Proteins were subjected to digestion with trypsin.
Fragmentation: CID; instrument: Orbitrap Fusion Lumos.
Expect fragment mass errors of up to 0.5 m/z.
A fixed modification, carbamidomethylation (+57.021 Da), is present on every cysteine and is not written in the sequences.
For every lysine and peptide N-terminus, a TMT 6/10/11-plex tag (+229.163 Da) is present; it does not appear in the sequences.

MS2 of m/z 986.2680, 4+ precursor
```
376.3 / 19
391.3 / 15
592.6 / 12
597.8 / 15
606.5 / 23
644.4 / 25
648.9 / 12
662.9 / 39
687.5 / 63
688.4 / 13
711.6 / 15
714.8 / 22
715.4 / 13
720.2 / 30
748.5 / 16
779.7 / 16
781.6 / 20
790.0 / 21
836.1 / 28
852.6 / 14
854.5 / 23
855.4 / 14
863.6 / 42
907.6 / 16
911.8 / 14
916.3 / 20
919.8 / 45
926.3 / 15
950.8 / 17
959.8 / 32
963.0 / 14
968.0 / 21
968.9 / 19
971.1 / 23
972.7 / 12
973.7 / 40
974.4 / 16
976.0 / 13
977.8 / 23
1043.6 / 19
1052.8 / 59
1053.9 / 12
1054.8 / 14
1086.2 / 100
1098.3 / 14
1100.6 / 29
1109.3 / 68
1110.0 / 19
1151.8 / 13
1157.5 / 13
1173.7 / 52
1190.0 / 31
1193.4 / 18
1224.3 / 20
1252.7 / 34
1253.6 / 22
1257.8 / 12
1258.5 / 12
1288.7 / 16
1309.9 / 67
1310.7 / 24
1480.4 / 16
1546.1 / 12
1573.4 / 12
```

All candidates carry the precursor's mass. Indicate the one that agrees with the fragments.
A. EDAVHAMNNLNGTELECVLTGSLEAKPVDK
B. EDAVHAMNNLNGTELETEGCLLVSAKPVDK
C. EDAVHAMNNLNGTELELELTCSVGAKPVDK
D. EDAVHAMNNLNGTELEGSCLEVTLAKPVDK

D fits best. Compare the matched b and y ions: 25 for A, 24 for B, 24 for C and 31 for D.

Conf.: 99%
Annotated peaks:
y1: 376.3
b5 2+: 391.3
b9 2+: 606.5
b4: 644.4
b10 2+: 662.9
y4: 687.5
y4 iso1: 688.4
b11 2+: 720.2
b12 2+: 748.5
y10 2+: 779.7
b5: 781.6
b6: 852.6
b14 2+: 863.6
y12 2+: 916.3
b15 2+: 919.8
y13 2+: 959.8
y15 2+: 1052.8
y25 3+: 1054.8
b26 3+: 1086.2
y16 2+: 1109.3
y17 2+: 1173.7
b29 3+: 1190.0
b20 2+ or b9-H2O: 1193.4
y18 2+: 1224.3
y19 2+: 1252.7
b21 2+: 1257.8
y20 2+: 1309.9
y23 2+: 1480.4
y24 2+: 1546.1